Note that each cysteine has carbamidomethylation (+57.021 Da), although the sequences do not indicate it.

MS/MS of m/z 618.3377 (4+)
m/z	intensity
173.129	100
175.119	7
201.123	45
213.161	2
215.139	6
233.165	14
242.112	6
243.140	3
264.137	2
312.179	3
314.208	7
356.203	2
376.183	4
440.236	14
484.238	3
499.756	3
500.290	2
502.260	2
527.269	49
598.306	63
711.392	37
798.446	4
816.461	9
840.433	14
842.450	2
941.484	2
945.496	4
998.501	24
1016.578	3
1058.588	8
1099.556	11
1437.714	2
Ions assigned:
173.13,a2
598.31,y6
527.27,y5
201.12,b2
711.39,y7
998.50,y10
840.43,y8
440.24,y4
1099.56,y11
175.12,y1
314.21,b3
215.14,int(LT)
312.18,y2
1016.58,b9
499.76,y10^2+
941.48,y9
264.14,y5^2+
356.20,y7^2+
213.16,int(VI)
Possible sequences:
1. SLLFDVNKVIELTGTELASGAHR 99%
Mods: none
Molecular formula: C109H180N30O35
Monoisotopic mass: 2469.3227 Da
Bond coverage: 13 of 22
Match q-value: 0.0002
Neutral mass: 2469.322 Da
Residues the ladder does not order: S1-L2, F4-V9, I10-L12, G20-A21

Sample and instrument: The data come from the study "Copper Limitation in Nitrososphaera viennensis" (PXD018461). Species of origin: Nitrososphaera viennensis EN76. Conditions of this sample: strain: EN76; material: cells; treatment: copper limitation (TETA chelator); time: 13 days; extract: TRIzol protein extract. The proteins underwent trypsin digestion. Instrument for these spectra: Q Exactive Plus. Fragment peaks have been charge-reduced to 1+ wherever their charge could be determined.